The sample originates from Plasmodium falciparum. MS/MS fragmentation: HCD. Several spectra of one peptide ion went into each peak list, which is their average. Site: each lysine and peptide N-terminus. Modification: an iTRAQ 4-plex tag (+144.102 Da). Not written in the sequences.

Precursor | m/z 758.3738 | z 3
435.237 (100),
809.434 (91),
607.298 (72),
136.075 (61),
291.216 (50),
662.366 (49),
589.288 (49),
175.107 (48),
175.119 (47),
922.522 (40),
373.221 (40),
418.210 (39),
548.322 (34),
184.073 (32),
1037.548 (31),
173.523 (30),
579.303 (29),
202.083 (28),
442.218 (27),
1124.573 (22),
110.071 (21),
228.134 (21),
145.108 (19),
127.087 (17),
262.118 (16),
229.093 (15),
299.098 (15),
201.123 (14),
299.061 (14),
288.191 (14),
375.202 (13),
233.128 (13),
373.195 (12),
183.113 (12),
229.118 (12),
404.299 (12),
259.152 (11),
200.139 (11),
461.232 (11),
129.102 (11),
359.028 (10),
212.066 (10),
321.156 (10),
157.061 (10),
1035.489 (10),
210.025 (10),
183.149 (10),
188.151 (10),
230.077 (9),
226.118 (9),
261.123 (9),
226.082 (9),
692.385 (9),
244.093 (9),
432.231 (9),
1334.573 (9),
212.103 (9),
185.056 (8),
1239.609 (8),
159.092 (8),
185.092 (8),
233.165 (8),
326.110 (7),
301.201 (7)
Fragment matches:
mz,ion
175.12,y1 +R
435.24,y3 +PY
548.32,y4 +L
662.37,y5 +N
809.43,y6 +F
922.52,y7 +I
1037.55,y8 +D
1124.57,y9 +S
259.15,b1 +N
373.20,b2 +N
607.30,b4 +SF
1035.49,b8
321.16,y2-NH3
418.21,y3-NH3
442.22,b3-H2O
589.29,b4-H2O
1334.57,b11-NH3
432.23,a3
579.30,a4
184.07,int NS-H2O
200.14,int LN-CO
201.12,int DI-CO
202.08,int NS
228.13,int LN
229.09,int NN
229.12,int DI
233.13,int PY-CO
261.12,int PY
262.12,int FN
375.20,int FLN
136.08,Imm-Y
145.11,tag ion
Putative peptide: NNSFLNSNNSDIFNLPYR
Probability: 99%
Modified residues: only the fixed ones | Explained intensity: 67% | Backbone bonds with an ion: 12 of 17